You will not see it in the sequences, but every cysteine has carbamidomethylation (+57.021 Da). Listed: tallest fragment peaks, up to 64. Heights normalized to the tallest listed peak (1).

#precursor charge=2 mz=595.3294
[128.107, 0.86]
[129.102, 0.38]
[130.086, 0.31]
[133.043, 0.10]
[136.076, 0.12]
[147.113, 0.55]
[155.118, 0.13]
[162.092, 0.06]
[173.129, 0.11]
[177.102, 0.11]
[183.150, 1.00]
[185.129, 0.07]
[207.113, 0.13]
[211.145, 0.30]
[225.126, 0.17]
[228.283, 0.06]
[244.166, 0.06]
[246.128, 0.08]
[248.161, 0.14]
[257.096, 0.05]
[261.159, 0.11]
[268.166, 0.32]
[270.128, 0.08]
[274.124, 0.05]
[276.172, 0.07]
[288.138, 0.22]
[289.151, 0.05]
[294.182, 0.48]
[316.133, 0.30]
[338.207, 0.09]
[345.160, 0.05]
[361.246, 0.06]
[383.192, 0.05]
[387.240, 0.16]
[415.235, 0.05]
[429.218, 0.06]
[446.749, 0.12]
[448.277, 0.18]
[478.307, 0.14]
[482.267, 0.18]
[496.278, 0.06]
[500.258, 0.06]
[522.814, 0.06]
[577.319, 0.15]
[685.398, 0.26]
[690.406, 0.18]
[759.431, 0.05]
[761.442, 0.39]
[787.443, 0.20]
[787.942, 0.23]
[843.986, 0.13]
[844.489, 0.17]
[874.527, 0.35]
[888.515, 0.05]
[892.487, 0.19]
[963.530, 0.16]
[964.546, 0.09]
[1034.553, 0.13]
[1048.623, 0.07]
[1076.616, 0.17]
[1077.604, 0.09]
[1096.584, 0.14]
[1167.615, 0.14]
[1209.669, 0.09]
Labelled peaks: y1 +K at 147.11; y2 +T at 248.16; y3 +L at 361.25; y4 +S at 448.28; y5 +E at 577.32; y6 +I at 690.41; y7 +A at 761.44; y8 +L at 874.53; y9 +C at 1034.55; b2 +(ac)-LC at 316.13; b3 +L at 429.22; b4 +A at 500.26; y1-H2O at 129.10; y1-NH3 at 130.09; a1 at 128.11; a2 at 288.14; int CLA at 345.16; immonium C(cam) at 133.04
ID: (ac)-LCLAIESLTK
Match confidence: 0.85
Modified residues: acetylation on the N-terminus
Elemental formula: C52H92N12O17S
Theoretical neutral mass: 1188.6424 Da
Mass error: +1.5 ppm
Share of listed intensity explained: 40%
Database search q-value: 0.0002
Observed mass: 1188.644 Da

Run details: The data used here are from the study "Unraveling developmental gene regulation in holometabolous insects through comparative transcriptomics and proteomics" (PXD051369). The biological source of the sample is Bombyx mori. Experimental condition: material: whole animal; time: pupa, day 3 post-pupation; stage: pupa. Cleaved with trypsin. Data were collected with HCD fragmentation on Orbitrap Exploris 480.